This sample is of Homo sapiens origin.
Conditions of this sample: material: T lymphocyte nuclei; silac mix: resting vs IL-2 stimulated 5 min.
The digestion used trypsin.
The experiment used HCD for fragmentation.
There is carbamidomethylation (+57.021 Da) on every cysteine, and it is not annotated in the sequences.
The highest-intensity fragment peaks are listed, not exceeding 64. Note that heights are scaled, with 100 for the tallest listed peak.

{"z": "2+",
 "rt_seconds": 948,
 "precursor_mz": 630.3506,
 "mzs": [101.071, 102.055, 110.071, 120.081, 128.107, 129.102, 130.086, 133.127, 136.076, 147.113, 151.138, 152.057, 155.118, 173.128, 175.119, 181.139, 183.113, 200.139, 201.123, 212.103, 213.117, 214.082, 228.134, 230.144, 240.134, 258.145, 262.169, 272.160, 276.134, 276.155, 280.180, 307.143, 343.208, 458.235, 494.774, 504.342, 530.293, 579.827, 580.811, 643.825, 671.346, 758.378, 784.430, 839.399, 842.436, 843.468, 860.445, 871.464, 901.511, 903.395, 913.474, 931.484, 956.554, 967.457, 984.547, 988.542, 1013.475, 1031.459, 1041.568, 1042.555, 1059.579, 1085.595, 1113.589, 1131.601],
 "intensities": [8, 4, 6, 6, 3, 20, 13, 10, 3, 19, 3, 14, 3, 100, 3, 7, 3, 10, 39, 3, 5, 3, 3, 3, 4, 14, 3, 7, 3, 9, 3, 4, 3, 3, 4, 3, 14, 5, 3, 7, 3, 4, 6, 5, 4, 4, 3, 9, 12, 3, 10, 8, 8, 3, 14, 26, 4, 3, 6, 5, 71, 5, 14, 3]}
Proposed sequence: TVASGGRELIEK
Probability: 99%
Chemical formula: C53H94N16O19
Monoisotopic mass: 1258.6881 Da
Precursor error: -1.2 ppm
Intensity explained: 70%
Bonds covered: 8 of 11
Assigned peaks: immonium E 102.055; y1-18 129.102; y1-17 130.086; y1 147.113; a2 173.128; b2-18 183.113; b2 201.123; y2-18 258.145; b3 272.160; y2 276.155; y9^2 494.774; y10^2 530.293; y11^2 579.827; b8 758.378; a9 843.468; b9 871.464; y8 901.511; a10 956.554; b10 984.547; y9 988.542; y10-18 1041.568; y10-17 1042.555; y10 1059.579; a11 1085.595; b11 1113.589